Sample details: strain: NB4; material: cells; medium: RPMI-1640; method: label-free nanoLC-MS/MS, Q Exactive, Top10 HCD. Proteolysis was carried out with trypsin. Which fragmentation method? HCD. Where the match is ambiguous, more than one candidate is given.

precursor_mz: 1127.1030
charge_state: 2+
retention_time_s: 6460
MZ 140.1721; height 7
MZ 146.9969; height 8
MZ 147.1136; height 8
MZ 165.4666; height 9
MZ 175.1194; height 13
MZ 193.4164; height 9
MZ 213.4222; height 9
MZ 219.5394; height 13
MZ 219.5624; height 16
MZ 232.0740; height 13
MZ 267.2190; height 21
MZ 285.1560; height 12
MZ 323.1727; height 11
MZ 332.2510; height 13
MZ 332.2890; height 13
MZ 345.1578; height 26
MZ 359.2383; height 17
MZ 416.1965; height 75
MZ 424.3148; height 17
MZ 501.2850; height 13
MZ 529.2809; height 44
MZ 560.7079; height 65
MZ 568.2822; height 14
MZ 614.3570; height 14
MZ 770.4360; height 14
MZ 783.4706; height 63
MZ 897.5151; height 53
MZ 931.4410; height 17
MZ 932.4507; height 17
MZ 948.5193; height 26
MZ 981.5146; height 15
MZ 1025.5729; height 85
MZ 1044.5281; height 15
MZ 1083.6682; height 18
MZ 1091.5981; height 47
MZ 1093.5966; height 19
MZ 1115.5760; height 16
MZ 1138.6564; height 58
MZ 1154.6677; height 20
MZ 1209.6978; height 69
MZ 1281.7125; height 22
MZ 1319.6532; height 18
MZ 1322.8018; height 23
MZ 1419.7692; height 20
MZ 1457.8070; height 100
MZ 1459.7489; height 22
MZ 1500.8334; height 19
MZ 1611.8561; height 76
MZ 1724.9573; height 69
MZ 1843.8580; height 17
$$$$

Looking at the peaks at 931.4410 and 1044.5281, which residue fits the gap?
The residue mass of leucine or isoleucine (L/I) is 113.0841, which matches the gap of 113.0871.

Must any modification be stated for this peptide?
Yes, this peptide has carbamidomethylation on C2 and carbamidomethylation on C7.

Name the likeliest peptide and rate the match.
AC[+57.0215]IAIIC[+57.0215]ELALQNPEVVALR
Match confidence: 99%
Alternatives: none in contention

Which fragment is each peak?
  175.1194 y1
  359.2383 y3
  783.4706 y7
  897.5151 y8
  1025.5729 y9
  1138.6564 y10
  1209.6978 y11
  1322.8018 y12
  1611.8561 y14
  1724.9573 y15
  1091.5981 y19^2+
  232.0740 b2
  345.1578 b3
  416.1965 b4
  529.2809 b5
  931.4410 b8
  1044.5281 b9
  1115.5760 b10
  501.2850 a5
  932.4507 b8 isotope

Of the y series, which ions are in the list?
y1, y3, y7, y8, y9, y10, y11, y12, y14, y15 and y19.

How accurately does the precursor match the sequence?
Error -4.7 ppm vs. calculated m/z 1127.1083.